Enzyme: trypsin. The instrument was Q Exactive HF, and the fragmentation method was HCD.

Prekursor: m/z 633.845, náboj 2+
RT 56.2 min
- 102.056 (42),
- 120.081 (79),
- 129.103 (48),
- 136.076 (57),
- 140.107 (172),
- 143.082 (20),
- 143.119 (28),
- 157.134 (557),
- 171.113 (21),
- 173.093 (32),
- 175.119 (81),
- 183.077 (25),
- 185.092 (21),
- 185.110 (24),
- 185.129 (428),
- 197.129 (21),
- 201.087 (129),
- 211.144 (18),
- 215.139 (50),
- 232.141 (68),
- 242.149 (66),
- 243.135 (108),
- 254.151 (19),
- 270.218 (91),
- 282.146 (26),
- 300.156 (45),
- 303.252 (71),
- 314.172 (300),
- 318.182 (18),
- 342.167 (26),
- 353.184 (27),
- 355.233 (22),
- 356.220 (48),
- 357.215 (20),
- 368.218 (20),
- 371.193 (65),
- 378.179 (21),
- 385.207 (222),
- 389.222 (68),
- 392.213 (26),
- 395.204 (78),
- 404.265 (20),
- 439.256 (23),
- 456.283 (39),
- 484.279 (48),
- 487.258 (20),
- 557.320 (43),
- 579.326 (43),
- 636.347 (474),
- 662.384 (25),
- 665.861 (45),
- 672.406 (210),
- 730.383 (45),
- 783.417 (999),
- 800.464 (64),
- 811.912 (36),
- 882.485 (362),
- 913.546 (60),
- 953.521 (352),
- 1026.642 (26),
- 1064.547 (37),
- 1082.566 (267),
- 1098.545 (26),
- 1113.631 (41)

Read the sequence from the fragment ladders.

Precursor neutral mass is 1265.675 Da (m/z 633.845, charge state 2+).

y ladder, read from the C-terminal end, beginning with water plus a proton (19.018):
y1 175.119: +156.101 = R
y2 232.141: +57.022 = G
y3 395.204: +163.063 = Y
y ion 579.326: +184.122 = a mass that would fit A + L/I
y ion 636.347: +57.021 = G
y ion 783.417: +147.070 = F
y ion 882.485: +99.068 = V
y ion 953.521: +71.036 = A
y ion 1082.566: +129.045 = E
The last y ion falls 184.12 short of MH+, which corresponds to a mass that would fit A + L/I

From the N-terminus, the b series, with one proton (1.007) as its origin:
b2 185.129: +184.122 = a mass that would fit A + L/I
b3 314.172: +129.043 = E
b4 385.207: +71.035 = A
b5 484.279: +99.072 = V

These steps get as far as <184.122>EAVFG<184.122>YGR, leaving the gaps open.

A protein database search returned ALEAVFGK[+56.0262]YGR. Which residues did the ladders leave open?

184.122 = AL (calculated 184.121)
184.122 = K[+56.0262] (calculated 184.121)
Whole peptide: calculated 1265.677 Da, measured 1265.675.

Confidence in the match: probable
Assignments:
m/z 102.056: imm(E)
m/z 120.081: imm(F)
m/z 136.076: imm(Y)
m/z 143.119: internal AV-CO
m/z 157.134: a2
m/z 171.113: internal AV
m/z 173.093: internal EA-CO
m/z 175.119: y1
m/z 183.077: internal EA-H2O
m/z 185.129: b2
m/z 201.087: internal EA
m/z 215.139: internal LE-CO
m/z 232.141: y2
m/z 242.149: internal GK[+56.0262]
m/z 243.135: internal LE
m/z 282.146: internal EAV-H2O
m/z 300.156: internal EAV
m/z 314.172: b3
m/z 318.182: internal AVF
m/z 357.215: a4
m/z 378.179: y3-NH3
m/z 385.207: b4
m/z 389.222: internal FGK[+56.0262]
m/z 392.213: y6++
m/z 395.204: y3
m/z 456.283: a5
m/z 484.279: b5
m/z 579.326: y4
m/z 636.347: y5
m/z 783.417: y6
m/z 882.485: y7
m/z 953.521: y8
m/z 1064.547: y9-H2O
m/z 1082.566: y9